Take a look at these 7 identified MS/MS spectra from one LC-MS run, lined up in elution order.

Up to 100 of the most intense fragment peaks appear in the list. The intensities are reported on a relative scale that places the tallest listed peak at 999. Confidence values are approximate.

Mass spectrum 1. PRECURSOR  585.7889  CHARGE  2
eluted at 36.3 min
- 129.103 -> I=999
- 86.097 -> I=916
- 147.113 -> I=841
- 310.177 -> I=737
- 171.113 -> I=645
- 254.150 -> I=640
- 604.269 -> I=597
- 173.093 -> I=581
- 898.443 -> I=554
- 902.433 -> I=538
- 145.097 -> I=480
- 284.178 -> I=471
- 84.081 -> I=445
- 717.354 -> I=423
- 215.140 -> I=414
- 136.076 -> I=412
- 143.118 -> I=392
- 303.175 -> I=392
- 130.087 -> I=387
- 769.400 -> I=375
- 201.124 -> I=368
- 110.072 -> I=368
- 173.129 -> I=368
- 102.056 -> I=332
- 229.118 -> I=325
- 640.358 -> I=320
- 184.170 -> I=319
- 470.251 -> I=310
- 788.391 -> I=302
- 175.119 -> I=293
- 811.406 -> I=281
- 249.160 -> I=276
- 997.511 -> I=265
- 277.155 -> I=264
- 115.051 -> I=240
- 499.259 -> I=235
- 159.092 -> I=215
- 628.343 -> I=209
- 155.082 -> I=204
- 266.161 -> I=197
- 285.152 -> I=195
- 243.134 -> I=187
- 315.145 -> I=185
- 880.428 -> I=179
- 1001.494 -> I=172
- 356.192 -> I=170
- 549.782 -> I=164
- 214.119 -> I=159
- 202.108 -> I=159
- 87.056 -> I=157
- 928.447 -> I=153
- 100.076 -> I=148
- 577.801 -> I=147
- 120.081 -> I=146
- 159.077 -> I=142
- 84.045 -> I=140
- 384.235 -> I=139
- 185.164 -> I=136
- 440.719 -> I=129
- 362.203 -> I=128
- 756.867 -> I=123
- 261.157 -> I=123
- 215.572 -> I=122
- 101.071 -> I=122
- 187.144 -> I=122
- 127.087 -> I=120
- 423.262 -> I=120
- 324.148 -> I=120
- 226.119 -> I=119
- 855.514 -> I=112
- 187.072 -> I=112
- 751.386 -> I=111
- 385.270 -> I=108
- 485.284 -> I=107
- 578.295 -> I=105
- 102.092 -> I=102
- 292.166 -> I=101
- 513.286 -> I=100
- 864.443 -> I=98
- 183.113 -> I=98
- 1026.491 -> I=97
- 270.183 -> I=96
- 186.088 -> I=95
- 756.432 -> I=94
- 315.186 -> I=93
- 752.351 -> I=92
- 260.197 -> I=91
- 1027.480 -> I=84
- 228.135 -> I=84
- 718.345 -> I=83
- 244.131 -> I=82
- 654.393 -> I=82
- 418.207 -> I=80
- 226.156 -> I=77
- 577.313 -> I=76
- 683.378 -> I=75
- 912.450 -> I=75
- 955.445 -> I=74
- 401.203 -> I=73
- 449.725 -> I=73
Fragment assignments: 147.113 [y1] | 260.197 [y2] | 423.262 [y3] | 928.447 [y7] | 243.134 [b2] | 129.103 [y1-H2O] | 130.087 [y1-NH3] | 864.443 [y7-CH4SO] | 215.140 [a2] | 84.045 [immonium E-H2O] | 84.081 [immonium K-NH3] | 86.097 [immonium L/I] | 101.071 [immonium Q] | 102.056 [immonium E] | 136.076 [immonium Y]
Sequences that fit:
#1 LEEM[Oxidation]QTYLK, 0.90
Probably co-isolated: ATVEEGIWHK (2+, m/z 585.30): 173.093 [b2] | 401.203 [b4] | 470.251 [y3] | 640.358 [y5] | 769.400 [y6] | 898.443 [y7] | 997.511 [y8]

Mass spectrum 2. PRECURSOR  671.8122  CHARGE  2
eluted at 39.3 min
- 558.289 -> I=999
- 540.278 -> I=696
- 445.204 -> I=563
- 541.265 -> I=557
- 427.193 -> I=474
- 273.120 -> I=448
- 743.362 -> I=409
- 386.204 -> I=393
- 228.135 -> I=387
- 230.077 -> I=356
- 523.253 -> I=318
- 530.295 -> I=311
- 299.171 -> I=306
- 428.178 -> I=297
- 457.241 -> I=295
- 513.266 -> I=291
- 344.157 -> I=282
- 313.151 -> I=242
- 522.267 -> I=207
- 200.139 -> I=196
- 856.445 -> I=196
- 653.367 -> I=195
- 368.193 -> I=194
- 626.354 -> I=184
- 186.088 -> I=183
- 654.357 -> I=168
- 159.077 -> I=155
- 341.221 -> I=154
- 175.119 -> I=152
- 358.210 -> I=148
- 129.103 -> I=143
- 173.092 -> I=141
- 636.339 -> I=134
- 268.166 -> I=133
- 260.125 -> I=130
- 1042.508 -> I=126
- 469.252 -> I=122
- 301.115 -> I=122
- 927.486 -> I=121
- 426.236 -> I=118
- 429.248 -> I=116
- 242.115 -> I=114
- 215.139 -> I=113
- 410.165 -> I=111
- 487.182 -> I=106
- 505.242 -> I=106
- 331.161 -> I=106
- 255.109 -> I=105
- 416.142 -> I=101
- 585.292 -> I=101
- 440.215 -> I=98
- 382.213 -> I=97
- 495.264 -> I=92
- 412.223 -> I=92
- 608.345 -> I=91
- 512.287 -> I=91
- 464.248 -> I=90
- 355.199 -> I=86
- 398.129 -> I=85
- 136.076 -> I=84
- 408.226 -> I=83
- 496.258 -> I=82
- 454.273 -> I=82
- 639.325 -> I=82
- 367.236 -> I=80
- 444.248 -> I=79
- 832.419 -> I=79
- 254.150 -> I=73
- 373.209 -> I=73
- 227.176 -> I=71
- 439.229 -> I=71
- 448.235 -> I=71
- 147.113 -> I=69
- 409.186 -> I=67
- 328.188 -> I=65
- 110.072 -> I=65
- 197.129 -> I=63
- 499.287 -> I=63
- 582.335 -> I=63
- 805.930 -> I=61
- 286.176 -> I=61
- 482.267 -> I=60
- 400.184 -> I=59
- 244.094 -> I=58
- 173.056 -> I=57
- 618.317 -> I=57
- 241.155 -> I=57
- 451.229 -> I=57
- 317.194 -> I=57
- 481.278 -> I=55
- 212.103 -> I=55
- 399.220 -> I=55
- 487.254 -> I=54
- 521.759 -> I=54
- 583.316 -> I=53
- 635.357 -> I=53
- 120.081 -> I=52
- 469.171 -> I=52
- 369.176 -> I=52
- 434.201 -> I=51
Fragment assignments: 175.119 [y1] | 317.194 [y3] | 448.235 [y4] | 585.292 [y5] | 743.362 [y7] | 856.445 [y8] | 927.486 [y9] | 464.248 [y9++] | 1042.508 [y10] | 521.759 [y10++] | 173.056 [b2] | 230.077 [b3] | 301.115 [b4] | 416.142 [b5] | 487.182 [b6] | 398.129 [b5-H2O] | 469.171 [b6-H2O] | 273.120 [a4] | 110.072 [immonium H]
Sequences that fit:
#1 DGGADALASHMAAR, 0.90

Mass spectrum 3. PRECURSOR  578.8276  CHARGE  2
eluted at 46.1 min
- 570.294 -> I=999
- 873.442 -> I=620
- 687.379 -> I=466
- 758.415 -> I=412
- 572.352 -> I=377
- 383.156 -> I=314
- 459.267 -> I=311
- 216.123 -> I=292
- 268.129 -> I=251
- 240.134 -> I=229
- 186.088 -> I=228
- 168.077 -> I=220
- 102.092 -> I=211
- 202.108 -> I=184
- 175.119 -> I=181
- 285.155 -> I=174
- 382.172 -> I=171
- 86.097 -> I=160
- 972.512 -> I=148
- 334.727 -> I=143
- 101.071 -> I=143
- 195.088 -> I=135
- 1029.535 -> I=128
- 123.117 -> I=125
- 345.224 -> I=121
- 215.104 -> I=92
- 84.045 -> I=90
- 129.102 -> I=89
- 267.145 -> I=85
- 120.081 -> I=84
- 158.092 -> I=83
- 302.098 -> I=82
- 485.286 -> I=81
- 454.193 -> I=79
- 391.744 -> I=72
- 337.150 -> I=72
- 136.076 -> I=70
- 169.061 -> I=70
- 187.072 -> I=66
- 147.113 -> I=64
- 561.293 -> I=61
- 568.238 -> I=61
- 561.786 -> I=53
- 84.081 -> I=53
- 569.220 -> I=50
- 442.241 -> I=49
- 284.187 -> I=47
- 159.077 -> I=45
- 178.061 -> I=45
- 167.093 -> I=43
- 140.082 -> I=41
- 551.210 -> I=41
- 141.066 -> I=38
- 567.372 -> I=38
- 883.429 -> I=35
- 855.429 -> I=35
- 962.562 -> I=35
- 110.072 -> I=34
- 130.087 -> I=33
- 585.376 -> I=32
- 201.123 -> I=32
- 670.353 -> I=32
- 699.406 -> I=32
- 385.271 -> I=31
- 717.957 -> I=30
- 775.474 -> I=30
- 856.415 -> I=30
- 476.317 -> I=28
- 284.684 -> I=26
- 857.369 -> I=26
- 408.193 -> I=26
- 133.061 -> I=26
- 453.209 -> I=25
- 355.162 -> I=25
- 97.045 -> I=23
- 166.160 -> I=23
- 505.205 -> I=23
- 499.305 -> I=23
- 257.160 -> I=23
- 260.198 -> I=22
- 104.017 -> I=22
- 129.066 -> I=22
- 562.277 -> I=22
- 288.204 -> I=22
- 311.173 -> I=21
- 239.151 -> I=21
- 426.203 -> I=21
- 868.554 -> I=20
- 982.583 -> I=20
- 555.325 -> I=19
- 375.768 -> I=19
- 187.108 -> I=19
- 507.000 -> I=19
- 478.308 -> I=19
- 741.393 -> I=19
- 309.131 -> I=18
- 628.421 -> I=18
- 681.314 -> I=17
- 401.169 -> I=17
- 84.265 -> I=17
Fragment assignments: 147.113 [y1] | 260.198 [y2] | 478.308 [y4] | 962.562 [y9] | 195.088 [b2] | 309.131 [b3] | 129.102 [y1-H2O] | 130.087 [y1-NH3] | 562.277 [b6-H2O] | 167.093 [a2] | 84.081 [immonium K-NH3] | 86.097 [immonium L/I] | 110.072 [immonium H] | 120.081 [immonium F]
Sequences that fit:
#1 GHNSIAVFAIK, 0.90
Probably co-isolated: QGVDADINGLR (2+, m/z 579.30): 175.119 [y1] | 186.088 [b2] | 285.155 [b3] | 288.204 [y2] | 345.224 [y3] | 459.267 [y4] | 572.352 [y5] | 687.379 [y6] | 758.415 [y7] | 873.442 [y8] | 972.512 [y9] | 1029.535 [y10]

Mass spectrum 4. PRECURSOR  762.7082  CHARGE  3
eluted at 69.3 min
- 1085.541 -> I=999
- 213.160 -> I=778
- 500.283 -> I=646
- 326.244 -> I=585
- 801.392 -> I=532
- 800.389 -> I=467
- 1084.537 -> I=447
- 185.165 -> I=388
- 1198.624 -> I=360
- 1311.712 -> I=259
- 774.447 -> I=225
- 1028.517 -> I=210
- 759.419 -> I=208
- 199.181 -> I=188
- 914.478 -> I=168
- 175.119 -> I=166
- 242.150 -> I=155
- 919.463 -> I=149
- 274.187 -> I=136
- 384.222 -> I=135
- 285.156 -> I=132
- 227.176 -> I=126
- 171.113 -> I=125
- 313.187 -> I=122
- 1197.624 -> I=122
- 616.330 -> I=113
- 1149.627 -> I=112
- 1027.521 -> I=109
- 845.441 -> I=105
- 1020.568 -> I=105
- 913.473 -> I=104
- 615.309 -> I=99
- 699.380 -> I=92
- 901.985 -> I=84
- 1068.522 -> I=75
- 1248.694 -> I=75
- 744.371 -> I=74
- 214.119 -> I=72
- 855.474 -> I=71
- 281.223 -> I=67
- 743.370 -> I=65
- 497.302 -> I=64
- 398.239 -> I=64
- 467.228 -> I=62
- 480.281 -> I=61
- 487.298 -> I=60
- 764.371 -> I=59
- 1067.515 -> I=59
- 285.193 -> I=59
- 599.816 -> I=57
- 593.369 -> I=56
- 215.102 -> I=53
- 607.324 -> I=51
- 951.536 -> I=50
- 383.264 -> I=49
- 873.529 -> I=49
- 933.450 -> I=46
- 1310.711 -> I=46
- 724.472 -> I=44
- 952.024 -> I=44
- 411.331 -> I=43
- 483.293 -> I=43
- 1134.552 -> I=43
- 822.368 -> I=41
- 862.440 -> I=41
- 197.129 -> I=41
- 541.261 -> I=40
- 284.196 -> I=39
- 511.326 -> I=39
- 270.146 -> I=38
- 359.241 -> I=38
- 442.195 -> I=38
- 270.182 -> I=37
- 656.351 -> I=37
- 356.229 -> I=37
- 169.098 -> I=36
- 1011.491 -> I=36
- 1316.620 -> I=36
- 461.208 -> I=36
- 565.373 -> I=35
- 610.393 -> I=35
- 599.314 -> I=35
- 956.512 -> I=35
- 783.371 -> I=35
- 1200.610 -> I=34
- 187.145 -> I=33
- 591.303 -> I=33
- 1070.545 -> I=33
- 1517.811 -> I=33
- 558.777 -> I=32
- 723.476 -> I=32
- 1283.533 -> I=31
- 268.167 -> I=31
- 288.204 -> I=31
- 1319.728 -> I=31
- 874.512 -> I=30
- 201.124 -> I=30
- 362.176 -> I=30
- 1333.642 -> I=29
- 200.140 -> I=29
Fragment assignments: 175.119 [y1] | 288.204 [y2] | 359.241 [y3] | 487.298 [y4] | 616.330 [y5] | 862.440 [y7] | 919.463 [y8] | 1134.552 [y10] | 1333.642 [y13] | 215.102 [b2] | 599.314 [y5-NH3] | 699.380 [y6-CH4SO] | 956.512 [y9-CH4SO] | 558.777 [y10-H2O++] | 1316.620 [y13-NH3] | 1027.521 [y19-H2O++] | 461.208 [b4-H2O] | 822.368 [b7-H2O]
Sequences that fit:
#1 VDYTLM[Oxidation]TIGAANTGVM[Oxidation]EQALR, 0.90
Probably co-isolated: VILIGNLGQDPEVR (2+, m/z 761.93): 213.160 [b2] | 274.187 [y2] | 326.244 [b3] | 500.283 [y4] | 610.393 [b6] | 615.309 [y5] | 723.476 [b7] | 743.370 [y6] | 800.389 [y7] | 913.473 [y8] | 1084.537 [y10] | 1197.624 [y11]

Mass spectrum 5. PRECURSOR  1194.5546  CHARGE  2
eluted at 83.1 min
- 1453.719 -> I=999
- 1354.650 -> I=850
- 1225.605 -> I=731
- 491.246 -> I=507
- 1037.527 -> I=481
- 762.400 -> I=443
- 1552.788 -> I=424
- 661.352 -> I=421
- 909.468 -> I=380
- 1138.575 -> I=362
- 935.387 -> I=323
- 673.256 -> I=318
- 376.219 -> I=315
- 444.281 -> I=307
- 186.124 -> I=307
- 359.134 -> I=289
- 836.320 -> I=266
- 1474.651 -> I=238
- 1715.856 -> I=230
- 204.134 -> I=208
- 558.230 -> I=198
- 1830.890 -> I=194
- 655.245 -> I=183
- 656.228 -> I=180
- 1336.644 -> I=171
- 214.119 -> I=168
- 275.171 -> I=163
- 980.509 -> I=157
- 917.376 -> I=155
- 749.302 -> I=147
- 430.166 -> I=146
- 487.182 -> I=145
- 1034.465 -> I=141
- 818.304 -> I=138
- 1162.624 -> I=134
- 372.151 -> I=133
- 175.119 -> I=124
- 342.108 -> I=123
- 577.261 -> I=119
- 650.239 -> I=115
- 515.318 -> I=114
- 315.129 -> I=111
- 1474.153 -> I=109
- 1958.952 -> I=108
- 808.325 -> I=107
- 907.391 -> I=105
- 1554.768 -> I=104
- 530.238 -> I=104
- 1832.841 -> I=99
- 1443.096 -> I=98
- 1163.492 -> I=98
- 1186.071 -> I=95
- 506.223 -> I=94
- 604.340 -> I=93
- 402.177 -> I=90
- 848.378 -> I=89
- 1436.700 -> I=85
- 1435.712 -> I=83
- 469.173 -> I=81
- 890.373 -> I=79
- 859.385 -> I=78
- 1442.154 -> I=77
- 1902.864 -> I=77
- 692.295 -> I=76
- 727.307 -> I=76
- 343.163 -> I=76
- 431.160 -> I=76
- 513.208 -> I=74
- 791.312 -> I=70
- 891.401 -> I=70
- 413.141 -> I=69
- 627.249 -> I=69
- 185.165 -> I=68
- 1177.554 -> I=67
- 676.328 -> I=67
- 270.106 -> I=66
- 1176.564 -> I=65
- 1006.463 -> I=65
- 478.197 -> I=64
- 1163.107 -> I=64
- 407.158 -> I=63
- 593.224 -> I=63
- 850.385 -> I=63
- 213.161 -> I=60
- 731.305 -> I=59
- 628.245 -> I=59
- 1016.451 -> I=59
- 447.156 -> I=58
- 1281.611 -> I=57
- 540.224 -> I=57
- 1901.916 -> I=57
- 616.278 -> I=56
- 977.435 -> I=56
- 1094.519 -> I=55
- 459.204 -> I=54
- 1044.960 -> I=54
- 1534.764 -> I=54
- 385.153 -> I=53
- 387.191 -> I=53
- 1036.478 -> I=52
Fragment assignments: 204.134 [y2] | 275.171 [y3] | 376.219 [y4] | 491.246 [y5] | 604.340 [y6] | 661.352 [y7] | 762.400 [y8] | 909.468 [y9] | 980.509 [y10] | 1037.527 [y11] | 1138.575 [y12] | 1225.605 [y13] | 1354.650 [y14] | 1453.719 [y15] | 1552.788 [y16] | 1715.856 [y17] | 1830.890 [y18] | 1901.916 [y19] | 1958.952 [y20] | 359.134 [b3] | 430.166 [b4] | 558.230 [b6] | 673.256 [b7] | 836.320 [b8] | 935.387 [b9] | 1034.465 [b10] | 1163.492 [b11] | 186.124 [y2-H2O] | 1336.644 [y14-H2O] | 1435.712 [y15-H2O] | 1436.700 [y15-NH3] | 1534.764 [y16-H2O] | 540.224 [b6-H2O] | 655.245 [b7-H2O] | 818.304 [b8-H2O] | 917.376 [b9-H2O] | 1016.451 [b10-H2O] | 402.177 [a4] | 530.238 [a6] | 808.325 [a8] | 907.391 [a9] | 1006.463 [a10] | 315.129 [internal-DAGA] | 407.158 [internal-GADY]
Sequences that fit:
#1 WGDAGADYVVESTGAFTGIDTAGK, 0.95

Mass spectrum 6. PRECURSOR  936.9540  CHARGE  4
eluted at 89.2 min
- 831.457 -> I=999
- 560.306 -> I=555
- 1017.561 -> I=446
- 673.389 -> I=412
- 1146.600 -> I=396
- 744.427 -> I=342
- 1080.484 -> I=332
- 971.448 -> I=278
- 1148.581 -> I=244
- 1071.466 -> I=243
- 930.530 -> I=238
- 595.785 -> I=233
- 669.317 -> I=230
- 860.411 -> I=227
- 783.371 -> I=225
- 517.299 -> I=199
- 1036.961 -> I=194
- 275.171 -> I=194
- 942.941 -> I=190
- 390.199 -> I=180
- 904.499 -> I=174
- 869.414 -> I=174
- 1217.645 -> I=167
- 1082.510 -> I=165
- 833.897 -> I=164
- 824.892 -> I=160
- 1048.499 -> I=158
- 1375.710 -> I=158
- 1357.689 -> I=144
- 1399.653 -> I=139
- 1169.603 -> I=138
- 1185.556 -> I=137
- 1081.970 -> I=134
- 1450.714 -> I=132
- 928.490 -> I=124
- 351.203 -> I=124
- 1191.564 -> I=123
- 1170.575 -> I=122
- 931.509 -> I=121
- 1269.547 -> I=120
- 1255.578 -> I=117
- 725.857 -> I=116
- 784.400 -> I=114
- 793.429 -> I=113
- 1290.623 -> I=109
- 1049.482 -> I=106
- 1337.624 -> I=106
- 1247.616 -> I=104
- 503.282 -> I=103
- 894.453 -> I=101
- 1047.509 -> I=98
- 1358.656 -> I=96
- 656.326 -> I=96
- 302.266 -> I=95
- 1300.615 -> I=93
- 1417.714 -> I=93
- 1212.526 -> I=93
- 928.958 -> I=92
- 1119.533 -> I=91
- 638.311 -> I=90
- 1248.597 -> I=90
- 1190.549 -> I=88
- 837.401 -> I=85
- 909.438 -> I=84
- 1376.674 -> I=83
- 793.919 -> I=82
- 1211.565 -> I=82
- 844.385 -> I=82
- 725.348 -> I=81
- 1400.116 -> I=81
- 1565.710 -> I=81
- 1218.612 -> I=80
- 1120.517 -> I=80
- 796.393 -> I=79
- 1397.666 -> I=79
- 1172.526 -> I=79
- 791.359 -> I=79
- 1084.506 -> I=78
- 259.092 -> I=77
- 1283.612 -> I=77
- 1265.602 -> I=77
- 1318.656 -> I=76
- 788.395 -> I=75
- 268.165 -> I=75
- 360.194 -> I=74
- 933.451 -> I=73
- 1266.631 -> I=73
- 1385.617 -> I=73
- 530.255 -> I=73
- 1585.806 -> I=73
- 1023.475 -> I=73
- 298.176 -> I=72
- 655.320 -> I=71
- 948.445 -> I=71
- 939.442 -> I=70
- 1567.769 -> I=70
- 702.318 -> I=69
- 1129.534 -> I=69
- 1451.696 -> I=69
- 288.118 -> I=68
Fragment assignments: 275.171 [y3] | 390.199 [y4] | 503.282 [y5] | 560.306 [y6] | 673.389 [y7] | 744.427 [y8] | 831.457 [y9] | 930.530 [y10] | 1017.561 [y11] | 1146.600 [y12] | 1217.645 [y13] | 1375.710 [y15] | 793.429 [y17++] | 796.393 [b7] | 933.451 [b8] | 1048.499 [b9] | 1119.533 [b10] | 1190.549 [b11] | 595.785 [b11++] | 1337.624 [b12] | 669.317 [b12++] | 1450.714 [b13] | 725.857 [b13++] | 783.371 [b14++] | 833.897 [b15++] | 869.414 [b16++] | 942.941 [b17++] | 971.448 [b18++] | 1036.961 [b19++] | 1080.484 [b20++] | 1185.556 [b22++] | 1357.689 [y15-H2O] | 1358.656 [y15-NH3] | 1397.666 [y29-H2O++] | 824.892 [b15-H2O++] | 860.411 [b16-H2O++] | 1071.466 [b20-H2O++] | 1255.578 [b24-H2O++] | 268.165 [internal-PLG] | 288.118 [internal-DTA] | 298.176 [internal-SPL]
Sequences that fit:
#1 LGLM[Oxidation]DHLHDAAFLDTAM[Oxidation]GMSPLGTAESVSALGLDGAK, 0.98

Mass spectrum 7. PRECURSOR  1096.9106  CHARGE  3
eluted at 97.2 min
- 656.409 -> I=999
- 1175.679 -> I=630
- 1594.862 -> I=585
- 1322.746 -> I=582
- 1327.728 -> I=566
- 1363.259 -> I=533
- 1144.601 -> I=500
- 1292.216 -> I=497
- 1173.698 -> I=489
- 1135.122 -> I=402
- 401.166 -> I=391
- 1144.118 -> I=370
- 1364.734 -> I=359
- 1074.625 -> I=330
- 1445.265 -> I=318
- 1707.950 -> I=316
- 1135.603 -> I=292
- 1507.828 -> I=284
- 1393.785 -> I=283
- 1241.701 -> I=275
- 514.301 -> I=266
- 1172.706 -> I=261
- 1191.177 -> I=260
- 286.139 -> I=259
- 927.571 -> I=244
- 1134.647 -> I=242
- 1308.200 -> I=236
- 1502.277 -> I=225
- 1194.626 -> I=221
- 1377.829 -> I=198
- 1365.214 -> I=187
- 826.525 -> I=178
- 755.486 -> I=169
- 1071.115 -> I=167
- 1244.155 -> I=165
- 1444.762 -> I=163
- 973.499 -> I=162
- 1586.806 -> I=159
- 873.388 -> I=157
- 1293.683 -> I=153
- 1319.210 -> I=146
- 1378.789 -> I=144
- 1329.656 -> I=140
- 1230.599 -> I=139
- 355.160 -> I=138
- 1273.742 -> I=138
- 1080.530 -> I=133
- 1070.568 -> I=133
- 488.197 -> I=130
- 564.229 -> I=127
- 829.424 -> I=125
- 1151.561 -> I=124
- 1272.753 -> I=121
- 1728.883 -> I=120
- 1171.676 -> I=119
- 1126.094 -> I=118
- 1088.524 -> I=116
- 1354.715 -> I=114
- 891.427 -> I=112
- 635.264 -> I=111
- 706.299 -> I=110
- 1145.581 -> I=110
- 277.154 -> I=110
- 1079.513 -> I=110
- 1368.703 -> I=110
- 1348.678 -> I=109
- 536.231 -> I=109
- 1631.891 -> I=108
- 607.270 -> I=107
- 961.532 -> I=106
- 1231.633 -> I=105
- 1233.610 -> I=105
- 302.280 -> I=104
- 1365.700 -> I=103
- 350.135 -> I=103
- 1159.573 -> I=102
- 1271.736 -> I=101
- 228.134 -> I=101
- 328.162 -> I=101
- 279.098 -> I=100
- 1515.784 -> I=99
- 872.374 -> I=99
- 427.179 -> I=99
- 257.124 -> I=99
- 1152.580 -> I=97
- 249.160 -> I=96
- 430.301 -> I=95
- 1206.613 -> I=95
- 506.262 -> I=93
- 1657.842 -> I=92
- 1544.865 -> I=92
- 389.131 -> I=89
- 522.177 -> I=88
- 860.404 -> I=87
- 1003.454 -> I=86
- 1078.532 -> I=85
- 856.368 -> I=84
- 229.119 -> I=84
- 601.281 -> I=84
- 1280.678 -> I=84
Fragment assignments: 430.301 [y4] | 1377.829 [y12] | 1191.177 [y20++] | 1241.701 [y21++] | 1292.216 [y22++] | 1327.728 [y23++] | 1363.259 [y24++] | 1444.762 [y25++] | 1502.277 [y26++] | 286.139 [b3] | 401.166 [b4] | 564.229 [b5] | 635.264 [b6] | 706.299 [b7] | 1078.532 [b19++] | 656.409 [y6-NH3] | 961.532 [y16-NH3++] | 1126.094 [y19-NH3++] | 1319.210 [y23-NH3++] | 1354.715 [y24-NH3++] | 1003.454 [b10-H2O] | 536.231 [a5] | 607.270 [a6] | 350.135 [internal-DYA] | 1445.265 [y25++ iso1]
Sequences that fit:
#1 DGIDYAATTIQSNYERIPFLFTVKDLVAK, 0.90

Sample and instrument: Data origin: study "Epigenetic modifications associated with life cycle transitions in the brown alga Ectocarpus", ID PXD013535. Sample origin: Ectocarpus siliculosus. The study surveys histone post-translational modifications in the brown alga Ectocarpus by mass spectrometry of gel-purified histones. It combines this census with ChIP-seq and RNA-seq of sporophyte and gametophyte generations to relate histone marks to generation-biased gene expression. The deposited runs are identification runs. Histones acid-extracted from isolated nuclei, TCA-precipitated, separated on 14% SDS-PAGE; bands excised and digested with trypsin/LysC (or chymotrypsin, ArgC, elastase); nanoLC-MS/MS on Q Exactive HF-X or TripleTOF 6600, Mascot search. Enzyme: trypsin. The fragmentation method was HCD, and the measurements were made on Q Exactive HF-X.